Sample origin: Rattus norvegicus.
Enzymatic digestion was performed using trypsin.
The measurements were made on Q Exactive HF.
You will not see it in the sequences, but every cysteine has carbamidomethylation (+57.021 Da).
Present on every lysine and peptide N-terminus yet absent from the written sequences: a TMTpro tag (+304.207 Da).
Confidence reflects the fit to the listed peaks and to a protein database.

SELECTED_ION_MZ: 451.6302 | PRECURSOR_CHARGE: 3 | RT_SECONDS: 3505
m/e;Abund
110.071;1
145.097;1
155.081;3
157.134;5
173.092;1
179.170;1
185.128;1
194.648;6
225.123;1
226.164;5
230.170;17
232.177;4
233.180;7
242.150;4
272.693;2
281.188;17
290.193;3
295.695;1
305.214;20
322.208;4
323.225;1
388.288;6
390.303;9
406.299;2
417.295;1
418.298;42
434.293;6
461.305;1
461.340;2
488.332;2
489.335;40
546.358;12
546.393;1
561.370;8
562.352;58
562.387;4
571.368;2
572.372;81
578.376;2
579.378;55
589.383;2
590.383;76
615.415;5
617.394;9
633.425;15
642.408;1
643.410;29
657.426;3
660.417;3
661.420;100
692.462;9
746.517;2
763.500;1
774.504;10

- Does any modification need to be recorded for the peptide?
  No.

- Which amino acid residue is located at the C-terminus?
  K (lysine).

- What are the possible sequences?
  LATALQK
ID confidence: confident
Other possibilities: none found

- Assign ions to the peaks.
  {"661.420": "b4", "572.372": "b3-H2O", "590.383": "b3", "562.352": "y2-NH3", "579.378": "y2", "418.298": "b1", "489.335": "b2", "643.410": "b4-H2O", "305.214": "cleaved tag", "633.425": "a4", "774.504": "b5", "692.462": "y3", "390.303": "a1", "561.370": "y2-H2O", "434.293": "y1-NH3", "157.134": "AL-CO internal", "226.164": "y1++", "562.387": "a3", "242.150": "LQ internal", "155.081": "AT-H2O internal", "290.193": "y2++", "461.340": "a2", "145.097": "AT-CO internal", "185.128": "AL internal", "763.500": "y4", "173.092": "AT internal"}

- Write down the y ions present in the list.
  y1, y2, y3 and y4.